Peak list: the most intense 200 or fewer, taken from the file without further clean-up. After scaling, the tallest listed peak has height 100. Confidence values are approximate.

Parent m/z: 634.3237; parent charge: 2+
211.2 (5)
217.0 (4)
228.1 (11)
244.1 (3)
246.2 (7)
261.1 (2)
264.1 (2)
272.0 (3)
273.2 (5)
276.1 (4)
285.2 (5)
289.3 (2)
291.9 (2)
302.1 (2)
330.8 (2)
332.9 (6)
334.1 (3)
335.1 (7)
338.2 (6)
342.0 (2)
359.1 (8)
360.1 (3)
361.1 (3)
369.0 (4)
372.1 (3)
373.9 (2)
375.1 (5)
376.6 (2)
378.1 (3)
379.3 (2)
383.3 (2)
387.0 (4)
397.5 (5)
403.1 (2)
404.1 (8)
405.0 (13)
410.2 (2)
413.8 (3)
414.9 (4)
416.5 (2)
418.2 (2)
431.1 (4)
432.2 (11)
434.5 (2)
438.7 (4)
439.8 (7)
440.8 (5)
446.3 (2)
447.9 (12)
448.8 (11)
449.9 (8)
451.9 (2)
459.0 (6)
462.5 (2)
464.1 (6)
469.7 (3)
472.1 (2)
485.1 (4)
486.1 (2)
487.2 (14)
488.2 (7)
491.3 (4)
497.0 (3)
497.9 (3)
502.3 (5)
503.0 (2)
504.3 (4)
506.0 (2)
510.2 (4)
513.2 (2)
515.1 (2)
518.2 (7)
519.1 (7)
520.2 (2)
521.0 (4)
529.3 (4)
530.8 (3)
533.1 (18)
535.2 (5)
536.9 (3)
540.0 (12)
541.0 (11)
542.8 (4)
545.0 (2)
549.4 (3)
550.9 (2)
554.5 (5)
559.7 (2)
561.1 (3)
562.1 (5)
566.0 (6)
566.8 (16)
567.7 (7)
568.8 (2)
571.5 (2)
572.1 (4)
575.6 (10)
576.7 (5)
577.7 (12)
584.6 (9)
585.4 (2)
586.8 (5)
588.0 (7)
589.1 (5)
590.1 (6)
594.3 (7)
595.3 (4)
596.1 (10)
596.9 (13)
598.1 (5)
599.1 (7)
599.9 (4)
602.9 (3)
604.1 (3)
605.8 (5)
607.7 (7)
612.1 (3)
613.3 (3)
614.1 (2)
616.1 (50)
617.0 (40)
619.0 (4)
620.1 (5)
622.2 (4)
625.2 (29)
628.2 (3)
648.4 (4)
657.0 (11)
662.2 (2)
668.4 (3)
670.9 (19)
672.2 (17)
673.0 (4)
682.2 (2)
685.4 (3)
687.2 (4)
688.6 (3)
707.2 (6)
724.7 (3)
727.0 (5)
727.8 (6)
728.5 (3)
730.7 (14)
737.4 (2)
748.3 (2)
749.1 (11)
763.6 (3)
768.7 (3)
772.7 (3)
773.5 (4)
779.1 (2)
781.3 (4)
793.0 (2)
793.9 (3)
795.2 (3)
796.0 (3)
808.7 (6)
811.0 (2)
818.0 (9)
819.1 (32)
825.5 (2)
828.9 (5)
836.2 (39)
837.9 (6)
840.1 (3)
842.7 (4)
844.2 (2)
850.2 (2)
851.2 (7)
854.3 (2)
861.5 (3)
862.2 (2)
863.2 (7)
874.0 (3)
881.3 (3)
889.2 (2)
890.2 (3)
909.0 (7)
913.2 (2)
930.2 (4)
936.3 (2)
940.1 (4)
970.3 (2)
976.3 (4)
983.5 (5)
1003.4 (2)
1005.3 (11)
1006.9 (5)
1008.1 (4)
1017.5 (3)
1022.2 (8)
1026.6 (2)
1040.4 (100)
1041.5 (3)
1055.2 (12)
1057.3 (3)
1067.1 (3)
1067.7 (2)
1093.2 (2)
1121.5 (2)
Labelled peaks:
mz,ion
359.1,y3 +IAR
487.2,y4 +Q
749.1,y6 +DF
836.2,y7 +S
1040.4,y9 +GF
584.6,y10^2 +Q
432.2,b4
519.1,b5 +S
616.1,b6-H2O
1005.3,b9-NH3
228.1,b2 or y2-H2O
625.2,precursor-H2O^2
520.2,b5+i
1041.5,y9+i
Candidate: VQGFSDFQIAR
Conf.: very high
PTMs: none
Formula: C57H86N16O17
Calculated mass: 1266.6357 Da
Share of listed intensity explained: 25%
Residues the ladder does not order: G3-F4, D6-F7, I9-R11

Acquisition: Digestion enzyme: trypsin. Fragmentation by CID; spectra measured on Orbitrap Fusion Lumos. Fragment m/z values are accurate only to about 0.5.